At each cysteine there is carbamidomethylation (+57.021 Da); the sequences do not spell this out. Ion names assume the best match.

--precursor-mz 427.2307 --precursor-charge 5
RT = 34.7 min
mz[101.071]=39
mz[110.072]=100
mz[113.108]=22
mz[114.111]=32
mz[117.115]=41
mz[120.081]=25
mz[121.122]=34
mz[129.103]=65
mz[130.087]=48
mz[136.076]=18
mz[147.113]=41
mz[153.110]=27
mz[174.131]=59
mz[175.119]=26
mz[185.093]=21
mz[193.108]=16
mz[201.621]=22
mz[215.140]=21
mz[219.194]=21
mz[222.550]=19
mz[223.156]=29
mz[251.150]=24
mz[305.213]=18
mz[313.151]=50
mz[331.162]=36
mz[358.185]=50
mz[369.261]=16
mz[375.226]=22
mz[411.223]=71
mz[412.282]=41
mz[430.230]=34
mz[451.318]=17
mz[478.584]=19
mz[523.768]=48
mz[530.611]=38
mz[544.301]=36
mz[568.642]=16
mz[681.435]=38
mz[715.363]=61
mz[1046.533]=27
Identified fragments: 101.071 imm. Q, 110.072 imm. H, 129.103 y1-H2O, 130.087 y1-NH3, 147.113 y1, 185.093 b2-H2O, 223.156 internal-HI-CO, 251.150 internal-HI, 313.151 b3-H2O, 331.162 b3, 358.185 y6++, 375.226 y3, 430.230 b4, 478.584 y12+++, 523.768 y9++, 530.611 y14+++, 715.363 y6, 1046.533 y9
Peptide call: TTQVLVGHHIPPHPQDVEK, 0.90
Elemental formula: C95H150N28O28 | Theoretical neutral mass: 2131.1174 Da | Error: -0.1 ppm | Explained intensity: 54% | Cleavages seen: 8 of 18 | Protein match: Protein adenylyltransferase FICD (FICD, Q9BVA6) | Position in protein: 311-329 | Organism: Homo sapiens

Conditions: The biological source of the sample is Homo sapiens. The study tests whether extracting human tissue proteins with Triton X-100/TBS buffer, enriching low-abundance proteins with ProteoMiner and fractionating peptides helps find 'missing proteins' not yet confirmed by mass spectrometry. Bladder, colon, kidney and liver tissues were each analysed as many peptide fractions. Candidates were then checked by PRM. Recorded for this sample: material: kidney tissue; method: LC-MS/MS, Q Exactive HF. Protease used: trypsin. The technique used to fragment the peptides was HCD.